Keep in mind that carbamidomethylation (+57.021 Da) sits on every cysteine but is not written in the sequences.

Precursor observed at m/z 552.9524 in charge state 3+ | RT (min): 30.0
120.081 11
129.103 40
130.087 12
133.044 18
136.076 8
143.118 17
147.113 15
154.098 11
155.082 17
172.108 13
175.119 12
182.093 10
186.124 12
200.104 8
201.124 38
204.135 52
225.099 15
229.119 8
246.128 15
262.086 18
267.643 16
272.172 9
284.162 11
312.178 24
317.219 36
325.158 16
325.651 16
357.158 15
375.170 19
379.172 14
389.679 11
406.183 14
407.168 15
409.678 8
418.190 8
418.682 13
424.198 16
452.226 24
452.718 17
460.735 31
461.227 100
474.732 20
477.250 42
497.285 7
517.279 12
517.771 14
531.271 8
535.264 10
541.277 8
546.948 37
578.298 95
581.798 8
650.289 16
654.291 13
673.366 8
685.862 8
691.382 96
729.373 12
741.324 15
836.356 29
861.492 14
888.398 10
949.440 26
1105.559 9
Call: QASHKDEGILTCIGK (secure)
PTMs: only the fixed ones | Formula: C69H117N21O24S | Calculated mass: 1655.8301 Da | Explained intensity: 65% | Cleavages seen: 11 of 14 | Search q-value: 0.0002 | Measured neutral mass: 1655.835 Da | Order not shown by the fragments: Q1-A2, D6-E7, G8-I9
Ion assignments:
120.081 11 [?]
129.103 40 [y1-H2O]
130.087 12 [y1-NH3]
133.044 18 [Imm-C(cam)]
136.076 8 [?]
143.118 17 [?]
147.113 15 [y1]
154.098 11 [?]
155.082 17 [?]
172.108 13 [a2]
175.119 12 [?]
182.093 10 [b2-H2O]
186.124 12 [y2-H2O]
200.104 8 [b2]
201.124 38 [?]
204.135 52 [y2]
225.099 15 [int SH]
229.119 8 [?]
246.128 15 [?]
262.086 18 [int TC]
267.643 16 [b5-H2O++]
272.172 9 [?]
284.162 11 [?]
312.178 24 [?]
317.219 36 [y3]
325.158 16 [b6-H2O++]
325.651 16 [b6-NH3++]
357.158 15 [int LTC-H2O]
375.170 19 [int LTC]
379.172 14 [?]
389.679 11 [b7-H2O++]
406.183 14 [b4-H2O]
407.168 15 [b4-NH3]
409.678 8 [?]
418.190 8 [b8-H2O++]
418.682 13 [b8-NH3++]
424.198 16 [b4]
452.226 24 [?]
452.718 17 [?]
460.735 31 [?]
461.227 100 [?]
474.732 20 [b9-H2O++]
477.250 42 [y4]
497.285 7 [?]
517.279 12 [?]
517.771 14 [?]
531.271 8 [b10-H2O++]
535.264 10 [b5-NH3]
541.277 8 [?]
546.948 37 [p-H2O+++]
578.298 95 [y5]
581.798 8 [b11-H2O++]
650.289 16 [b6-NH3]
654.291 13 [?]
673.366 8 [y6-H2O]
685.862 8 [y12++]
691.382 96 [y6]
729.373 12 [y13++]
741.324 15 [?]
836.356 29 [b8-NH3]
861.492 14 [y8]
888.398 10 [?]
949.440 26 [b9-NH3]
1105.559 9 [y10]

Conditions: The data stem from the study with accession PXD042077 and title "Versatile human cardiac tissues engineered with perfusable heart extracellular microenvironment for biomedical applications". This sample is of Sus scrofa domesticus origin. Sample details: material: decellularized heart extracellular matrix hydrogel. enzyme=trypsin. The fragmentation method was HCD, and the measurements were made on Q Exactive HF.